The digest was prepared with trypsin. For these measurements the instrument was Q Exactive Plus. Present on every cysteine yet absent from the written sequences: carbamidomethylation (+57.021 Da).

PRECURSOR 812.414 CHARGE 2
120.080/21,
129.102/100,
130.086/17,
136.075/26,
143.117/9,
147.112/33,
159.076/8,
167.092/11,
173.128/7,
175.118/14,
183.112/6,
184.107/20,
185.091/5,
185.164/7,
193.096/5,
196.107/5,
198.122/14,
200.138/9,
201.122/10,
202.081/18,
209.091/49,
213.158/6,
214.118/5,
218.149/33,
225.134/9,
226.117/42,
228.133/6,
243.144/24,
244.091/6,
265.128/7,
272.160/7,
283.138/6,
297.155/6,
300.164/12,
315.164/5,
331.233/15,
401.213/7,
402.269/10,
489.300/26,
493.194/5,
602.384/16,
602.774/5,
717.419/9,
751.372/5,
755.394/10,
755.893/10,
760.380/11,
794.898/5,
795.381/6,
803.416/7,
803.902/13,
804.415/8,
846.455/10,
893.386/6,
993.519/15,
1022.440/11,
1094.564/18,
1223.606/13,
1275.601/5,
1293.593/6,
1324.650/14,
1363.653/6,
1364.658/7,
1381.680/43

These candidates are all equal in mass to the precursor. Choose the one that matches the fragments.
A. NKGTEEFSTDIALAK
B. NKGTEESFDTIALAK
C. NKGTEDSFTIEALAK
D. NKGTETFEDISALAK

The peptide is NKGTETFEDISALAK (D).

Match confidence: 99%
Marked peaks: 129.102 is y1-18; 1381.680 is y13; 226.117 is b2-17; 147.112 is y1; 218.149 is y2; 489.300 is y5; 243.144 is b2; 120.080 is immonium F; 1094.564 is y10; 130.086 is y1-17; 602.384 is y6; 993.519 is y9; 331.233 is y3; 1324.650 is y12; 1223.606 is y11; 803.902 is parent-17^2; 300.164 is b3; 1022.440 is b9; 846.455 is y8; 402.269 is y4; 201.122 is y2-17; 755.893 is y14^2 M+1; 755.394 is y14^2; 200.138 is y2-18; 225.134 is b2-18; 717.419 is y7; 159.076 is int. GT; 803.416 is parent-18^2; 272.160 is int. ISA; 401.213 is b4; 1364.658 is y13-17; 1293.593 is b12; 1363.653 is y13-18; 283.138 is b3-17; 493.194 is int. TFED; 602.774 is b11-18^2